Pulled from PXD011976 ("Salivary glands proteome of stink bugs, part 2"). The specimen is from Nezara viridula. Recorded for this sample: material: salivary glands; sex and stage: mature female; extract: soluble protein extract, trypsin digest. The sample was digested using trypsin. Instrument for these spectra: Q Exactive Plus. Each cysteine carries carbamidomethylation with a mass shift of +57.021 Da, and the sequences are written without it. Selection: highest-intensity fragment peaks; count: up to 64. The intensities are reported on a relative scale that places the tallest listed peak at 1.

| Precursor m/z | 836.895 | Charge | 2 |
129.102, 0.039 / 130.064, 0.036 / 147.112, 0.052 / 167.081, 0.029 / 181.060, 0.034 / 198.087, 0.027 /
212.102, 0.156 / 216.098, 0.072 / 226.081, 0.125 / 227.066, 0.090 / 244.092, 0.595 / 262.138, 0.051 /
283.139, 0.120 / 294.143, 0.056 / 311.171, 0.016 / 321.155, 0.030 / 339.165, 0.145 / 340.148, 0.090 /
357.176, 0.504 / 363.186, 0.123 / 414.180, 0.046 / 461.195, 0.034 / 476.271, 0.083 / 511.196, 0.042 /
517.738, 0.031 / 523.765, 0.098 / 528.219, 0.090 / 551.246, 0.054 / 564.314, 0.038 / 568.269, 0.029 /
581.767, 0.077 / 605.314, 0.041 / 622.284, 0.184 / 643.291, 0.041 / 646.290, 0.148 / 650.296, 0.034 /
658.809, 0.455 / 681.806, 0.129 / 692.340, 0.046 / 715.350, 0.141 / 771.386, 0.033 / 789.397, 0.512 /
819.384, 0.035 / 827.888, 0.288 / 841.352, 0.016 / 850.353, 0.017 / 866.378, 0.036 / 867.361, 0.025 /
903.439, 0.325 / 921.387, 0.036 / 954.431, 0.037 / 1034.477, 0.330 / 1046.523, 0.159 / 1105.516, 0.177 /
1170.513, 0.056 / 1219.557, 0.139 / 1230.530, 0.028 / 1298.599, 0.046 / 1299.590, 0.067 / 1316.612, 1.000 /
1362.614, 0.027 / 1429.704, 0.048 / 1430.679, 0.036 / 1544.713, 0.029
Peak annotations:
y1	147.112
y2	262.138
y3	363.186
y4	476.271
y5	605.314
y6	692.340
y7	789.397
y8	903.439
y9	1034.477
y9(2+)	517.738
y10	1105.516
y11	1219.557
y12	1316.612
y12(2+)	658.809
y13	1429.704
y13(2+)	715.350
y14	1544.713
b2	244.092
b3	357.176
b5	568.269
y1-H2O	129.102
y7-H2O	771.386
y12-H2O	1298.599
y12-NH3	1299.590
y12-NH3(2+)	650.296
b2-H2O	226.081
b2-NH3	227.066
b3-H2O	339.165
b3-NH3	340.148
b5-NH3	551.246
b6-NH3	622.284
b8-H2O	866.378
b8-NH3	867.361
a2	216.098
p-H2O(2+)	827.888
int. PN	212.102
int. PNA	283.139
int. PNAM	414.180
int. PNAMN	528.219
int. PSELTD	643.291
Match: QDLPNAMNPSELTDK
Certainty: 99%
Chemical formula: C69H113N19O27S
Monoisotopic mass: 1671.7774 Da
Bonds covered: 14 of 14
Protein match: ADP-ribosylation factor (NEZAVI_LOCUS2091, A0A9P0E9H6)
Protein's organism: Nezara viridula
Neutral mass: 1671.775 Da
Residues the ladder does not order: none
Likely also present: SVEMHHEALQEAVPGDNVGFNVK (3+), giving y5 564.314, b7 850.353, b8 921.387, y10 1046.523, b12 1362.614